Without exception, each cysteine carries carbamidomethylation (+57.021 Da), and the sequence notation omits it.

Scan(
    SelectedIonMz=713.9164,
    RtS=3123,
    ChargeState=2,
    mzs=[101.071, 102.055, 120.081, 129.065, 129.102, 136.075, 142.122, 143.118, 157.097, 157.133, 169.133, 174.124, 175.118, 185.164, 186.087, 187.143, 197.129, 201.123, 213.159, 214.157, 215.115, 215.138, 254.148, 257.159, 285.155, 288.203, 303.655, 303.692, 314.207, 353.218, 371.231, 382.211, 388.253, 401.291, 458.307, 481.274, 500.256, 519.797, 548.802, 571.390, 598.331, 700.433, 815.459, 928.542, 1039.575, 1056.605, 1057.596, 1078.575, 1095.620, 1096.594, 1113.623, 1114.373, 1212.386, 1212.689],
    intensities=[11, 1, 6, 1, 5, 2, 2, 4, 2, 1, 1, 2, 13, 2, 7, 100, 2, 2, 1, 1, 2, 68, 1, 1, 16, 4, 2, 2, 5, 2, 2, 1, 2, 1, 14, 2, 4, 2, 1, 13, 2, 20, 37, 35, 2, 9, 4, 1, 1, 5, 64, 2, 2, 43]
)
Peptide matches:
1) TIVGQLDELGLLR, 99%
Modifications: none | Chemical formula: C63H111N17O20 | Calculated mass: 1425.8191 Da | Explained intensity: 91% | Cleavages seen: 10 of 12 | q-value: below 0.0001 | Residues the ladder does not order: T1-I2, G10-L11
Matched peaks:
175.118  y1
288.203  y2
458.307  y4
571.390  y5
700.433  y6
815.459  y7
928.542  y8
1056.605  y9
1113.623  y10
1212.689  y11
215.138  b2
314.207  b3
371.231  b4
1039.575  y9-17
519.797  y9-18(2+)
1095.620  y10-18
1096.594  y10-17
548.802  y10-17(2+)
598.331  y11-17(2+)
197.129  b2-18
353.218  b4-18
481.274  b5-18
187.143  a2
129.102  VG-28 internal
157.097  VG internal
185.164  IV-28 internal
186.087  GQ internal
213.159  IV internal
285.155  VGQ internal
101.071  imm. Q
102.055  imm. E

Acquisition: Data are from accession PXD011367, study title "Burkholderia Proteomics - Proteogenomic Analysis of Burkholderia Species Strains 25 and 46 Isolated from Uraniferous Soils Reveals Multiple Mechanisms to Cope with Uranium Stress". The material is from Burkholderia sp. H5.7(2011). Conditions of this sample: strain: SRS-46; genome: SAMN08567954; material: cells; treatment: uranyl nitrate; dose: 1000 µM uranium; time: 1 day; medium: 4 M medium with 0.04% yeast extract. The peptides come from proteins digested with trypsin. Run on Q Exactive.